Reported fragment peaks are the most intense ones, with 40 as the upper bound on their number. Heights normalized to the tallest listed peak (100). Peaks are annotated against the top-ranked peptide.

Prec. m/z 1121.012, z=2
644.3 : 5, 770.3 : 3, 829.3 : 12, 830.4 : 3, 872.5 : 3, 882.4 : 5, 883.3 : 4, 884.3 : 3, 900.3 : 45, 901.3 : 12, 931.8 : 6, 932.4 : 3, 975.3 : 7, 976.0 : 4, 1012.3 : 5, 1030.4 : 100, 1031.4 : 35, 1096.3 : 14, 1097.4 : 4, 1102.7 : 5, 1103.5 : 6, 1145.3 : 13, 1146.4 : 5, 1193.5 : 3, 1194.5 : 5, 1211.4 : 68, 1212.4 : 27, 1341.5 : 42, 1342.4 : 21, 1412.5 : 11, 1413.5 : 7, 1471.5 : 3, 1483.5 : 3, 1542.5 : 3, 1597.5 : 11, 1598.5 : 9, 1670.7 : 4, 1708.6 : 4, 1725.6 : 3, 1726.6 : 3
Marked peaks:
y7: 770.3
y9: 1030.4
y10: 1145.3
y12: 1341.5
y13: 1412.5
y14: 1483.5
y16: 1597.5
y17: 1725.6
y18++: 931.8
y19++: 975.3
b5: 644.3
b8: 829.3
b9: 900.3
b11: 1096.3
b12: 1211.4
b14: 1471.5
b15: 1542.5
b16: 1670.7
y9-H2O: 1012.3
y17-NH3: 1708.6
b12-H2O: 1193.5
b12-NH3: 1194.5
b8 isotope: 830.4
b9 isotope: 901.3
y9 isotope: 1031.4
b11 isotope: 1097.4
y10 isotope: 1146.4
b12 isotope: 1212.4
y12 isotope: 1342.4
y13 isotope: 1413.5
y16 isotope: 1598.5
y17 isotope: 1726.6
Shortlist: {"YQSHQGGAAPVDPYAQSSYSK": "99%"}
Modified residues: none | Theoretical neutral mass: 2240.0134 Da | Matched intensity: 94% | Bond coverage: 12 of 20 | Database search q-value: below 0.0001 | Protein match: Uncharacterized protein (BEMITA_LOCUS6157, A0A9P0CDY1) | Organism: Bemisia tabaci | Order not shown by the fragments: Y1-Q2, P10-V11, P13-Y14, S17-K21

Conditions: Sample origin: Bemisia tabaci. Sample conditions: material: whole adult insects; medium: cotton seedlings. The proteins had been digested by trypsin. Acquisition instrument: LTQ Orbitrap Velos. Fragment m/z values are accurate only to about 0.5.